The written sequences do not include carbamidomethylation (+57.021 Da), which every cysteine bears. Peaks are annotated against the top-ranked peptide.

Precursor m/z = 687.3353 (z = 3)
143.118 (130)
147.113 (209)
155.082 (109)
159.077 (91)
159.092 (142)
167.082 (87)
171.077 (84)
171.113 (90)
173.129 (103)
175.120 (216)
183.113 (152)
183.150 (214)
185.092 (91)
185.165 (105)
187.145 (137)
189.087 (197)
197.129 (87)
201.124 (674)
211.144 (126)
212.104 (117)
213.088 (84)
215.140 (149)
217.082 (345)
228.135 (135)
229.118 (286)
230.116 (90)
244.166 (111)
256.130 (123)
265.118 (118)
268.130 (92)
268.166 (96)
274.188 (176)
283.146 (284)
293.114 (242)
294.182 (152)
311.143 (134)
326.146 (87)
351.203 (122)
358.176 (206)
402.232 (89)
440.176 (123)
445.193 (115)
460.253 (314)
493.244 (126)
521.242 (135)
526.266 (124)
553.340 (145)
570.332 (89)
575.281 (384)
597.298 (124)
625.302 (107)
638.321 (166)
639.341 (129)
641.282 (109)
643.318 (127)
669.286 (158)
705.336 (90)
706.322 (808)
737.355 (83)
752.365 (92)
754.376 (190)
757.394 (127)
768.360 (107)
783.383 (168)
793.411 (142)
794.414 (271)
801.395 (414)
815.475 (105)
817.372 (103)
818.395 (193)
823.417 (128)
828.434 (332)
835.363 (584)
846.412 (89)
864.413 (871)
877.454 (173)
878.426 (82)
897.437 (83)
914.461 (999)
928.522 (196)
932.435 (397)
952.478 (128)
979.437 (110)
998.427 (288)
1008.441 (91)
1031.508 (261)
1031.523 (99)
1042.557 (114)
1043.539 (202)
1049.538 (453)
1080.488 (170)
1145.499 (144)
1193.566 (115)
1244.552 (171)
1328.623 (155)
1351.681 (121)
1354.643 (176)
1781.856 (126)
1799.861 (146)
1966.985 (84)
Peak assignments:
| m/z | ion |
|---|---|
| 147.113 | y1+ |
| 201.124 | a2+ |
| 229.118 | b2+ |
| 294.182 | y2+ |
| 311.143 | y6-NH3++ |
| 351.203 | y3+ |
| 597.298 | y11++ |
| 638.321 | y6+ |
| 641.282 | b6+ |
| 737.355 | b7-NH3+ |
| 754.376 | b7+ |
| 846.412 | y8-H2O+ |
| 864.413 | y8+ |
| 979.437 | y9+ |
| 1080.488 | y10+ |
| 1193.566 | y11+ |
Likeliest peptide: DISPNNIIITDPETADGFK
Chance of being right: 0.90
Chemical formula: C90H142N22O33
Calculated mass: 2059.0110 Da
Share of listed intensity explained: 19%
Source protein: EKC/KEOPS complex subunit BUD32 (SMACR_07583, A0A8S8ZHZ3)
Position in protein: 21-39
Protein's organism: Sordaria macrospora
Precursor neutral mass: 2058.984 Da
Residues whose order the peaks leave open: D1-I2, S3-N6, P12-E13, T14-D16

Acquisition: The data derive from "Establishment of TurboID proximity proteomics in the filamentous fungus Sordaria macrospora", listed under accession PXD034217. Sample species: Sordaria macrospora. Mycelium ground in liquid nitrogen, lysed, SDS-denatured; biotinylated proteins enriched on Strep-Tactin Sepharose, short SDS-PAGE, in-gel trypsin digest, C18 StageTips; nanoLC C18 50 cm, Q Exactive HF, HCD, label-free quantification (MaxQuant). Sample details: material: mycelium; medium: Sordaria Westergaard's medium with 50 nM biotin and 40 mg/L arginine; time: 4 days growth; treatment: biotin boost 10 µM, 30 min; extract: biotin affinity purification (Strep-Tactin). Digestion protease: trypsin. The experiment used Q Exactive HF as its mass spectrometer. Where isotope peaks gave a fragment's charge, it was converted to its singly charged m/z.